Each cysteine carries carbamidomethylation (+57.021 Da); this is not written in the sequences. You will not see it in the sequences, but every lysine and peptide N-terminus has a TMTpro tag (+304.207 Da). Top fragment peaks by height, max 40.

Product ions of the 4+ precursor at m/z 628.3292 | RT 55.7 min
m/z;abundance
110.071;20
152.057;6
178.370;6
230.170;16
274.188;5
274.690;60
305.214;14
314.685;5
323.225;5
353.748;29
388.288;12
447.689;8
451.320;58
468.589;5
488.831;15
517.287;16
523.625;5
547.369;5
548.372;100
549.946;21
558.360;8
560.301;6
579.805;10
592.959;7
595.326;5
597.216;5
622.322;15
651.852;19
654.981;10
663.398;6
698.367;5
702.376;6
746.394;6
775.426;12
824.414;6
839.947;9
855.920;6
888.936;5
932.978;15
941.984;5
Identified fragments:
451.320,y1 +K
548.372,y2 +P
274.690,y2^2+
663.398,y3 +D
702.376,b6^2+
468.589,b6^3+
824.414,b8^2+ +ED
549.946,b8^3+
888.936,b9^2+ +E
592.959,b9^3+
654.981,b11^3+ +AD
488.831,b3-98^2+
775.426,b8-98^2+
839.947,b9-98^2+
932.978,b11-98^2+
305.214,cleaved tag
Rank 1: KRT[+79.9663]AEEEDEADPK (confident)
Monoisotopic mass: 2509.2883 Da
Mass error: -0.2 ppm
Backbone bonds with an ion: 6 of 12
Source protein: Parathymosin (Ptms, Q9D0J8)
Taxon: Mus musculus
Observed mass: 2509.288 Da
Order not shown by the fragments: K1-E6, E7-D8

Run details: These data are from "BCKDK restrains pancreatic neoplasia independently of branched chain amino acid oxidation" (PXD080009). The specimen is from Mus musculus. Conditions of this sample: material: pancreas tissue; extract: phosphopeptide enrichment (Fe-NTA). The protein sample was treated with trypsin for digestion. Instrument = Orbitrap Fusion Lumos; fragmentation = HCD.